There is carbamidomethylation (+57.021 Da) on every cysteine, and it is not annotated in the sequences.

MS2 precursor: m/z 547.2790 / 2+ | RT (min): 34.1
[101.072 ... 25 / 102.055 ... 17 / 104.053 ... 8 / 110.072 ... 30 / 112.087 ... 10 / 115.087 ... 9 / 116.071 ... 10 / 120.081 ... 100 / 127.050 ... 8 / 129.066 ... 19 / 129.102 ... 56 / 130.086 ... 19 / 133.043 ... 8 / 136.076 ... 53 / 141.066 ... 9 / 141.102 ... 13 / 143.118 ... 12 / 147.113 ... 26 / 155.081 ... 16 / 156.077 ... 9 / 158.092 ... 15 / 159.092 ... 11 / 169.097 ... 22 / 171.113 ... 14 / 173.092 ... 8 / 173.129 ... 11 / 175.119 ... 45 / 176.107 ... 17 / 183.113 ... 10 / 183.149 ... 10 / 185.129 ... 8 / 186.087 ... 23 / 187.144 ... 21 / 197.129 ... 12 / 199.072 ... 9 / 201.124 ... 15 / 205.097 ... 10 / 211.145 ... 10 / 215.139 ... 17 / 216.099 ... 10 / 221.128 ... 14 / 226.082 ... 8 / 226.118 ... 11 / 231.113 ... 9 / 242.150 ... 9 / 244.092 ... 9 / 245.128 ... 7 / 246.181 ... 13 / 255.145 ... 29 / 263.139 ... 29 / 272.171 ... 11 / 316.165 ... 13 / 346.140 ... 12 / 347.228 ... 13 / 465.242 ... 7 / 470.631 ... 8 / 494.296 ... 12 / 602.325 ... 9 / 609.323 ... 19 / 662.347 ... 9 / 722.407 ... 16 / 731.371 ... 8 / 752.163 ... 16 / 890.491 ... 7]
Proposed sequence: AGNELDFTVK
How sure: 99%
Alternative assignments: none in contention
Molecular formula: C48H76N12O17
Calculated mass: 1092.5451 Da
Precursor error: -1.5 ppm
Cleavages seen: 7 of 9
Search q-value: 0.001
Measured neutral mass: 1092.543 Da
Residues the ladder does not order: A1-G2, N3-E4
Ions assigned: 120.081 -> immonium F; 129.102 -> y1-H2O; 147.113 -> y1; 101.072 -> a2; 129.066 -> b2; 609.323 -> y5; 130.086 -> y1-NH3; 102.055 -> immonium E; 722.407 -> y6; 347.228 -> y3; 246.181 -> y2; 494.296 -> y4; 226.082 -> b3-NH3

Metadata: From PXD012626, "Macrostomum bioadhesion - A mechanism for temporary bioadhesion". In terms of species, the sample is from Macrostomum lignano. Conditions of this sample: strain: DV1. Digestion was done with trypsin. Mass spectrometer: Q Exactive. Fragmentation method: HCD.